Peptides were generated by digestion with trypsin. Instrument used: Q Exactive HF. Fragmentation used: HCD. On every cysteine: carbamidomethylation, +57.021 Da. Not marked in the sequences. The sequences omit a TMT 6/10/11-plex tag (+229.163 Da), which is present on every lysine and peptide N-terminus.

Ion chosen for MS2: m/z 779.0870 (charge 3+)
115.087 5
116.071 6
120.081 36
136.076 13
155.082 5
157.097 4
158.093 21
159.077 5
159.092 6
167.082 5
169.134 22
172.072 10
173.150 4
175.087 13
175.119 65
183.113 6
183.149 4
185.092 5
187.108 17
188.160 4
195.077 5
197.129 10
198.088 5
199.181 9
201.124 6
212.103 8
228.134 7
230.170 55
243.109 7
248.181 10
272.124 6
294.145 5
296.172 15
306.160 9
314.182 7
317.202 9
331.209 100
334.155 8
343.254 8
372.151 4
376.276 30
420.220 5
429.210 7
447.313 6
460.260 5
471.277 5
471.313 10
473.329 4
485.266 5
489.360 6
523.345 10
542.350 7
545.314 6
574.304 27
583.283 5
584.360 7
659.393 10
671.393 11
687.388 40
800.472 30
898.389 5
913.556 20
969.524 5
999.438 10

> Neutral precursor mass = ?
Take the m/z, subtract 1.00728, multiply what remains by 3, and you get 2334.239 Da.

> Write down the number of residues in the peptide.
Length: 19 residues.

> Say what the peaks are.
{"y1 +R": 175.119, "y4 +SAS": 420.220, "y5 +Y": 583.283, "y8 +GEE": 898.389, "y9 +T": 999.438, "b2 +TE": 460.260, "b3 +N": 574.304, "b4 +L": 687.388, "b5 +L": 800.472, "b6 +L": 913.556, "y1-NH3": 158.093, "a4": 659.393, "imm Y": 136.076, "cleaved tag": 230.170}

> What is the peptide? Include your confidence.
TENLLLVNPITGEEYSASR - 0.99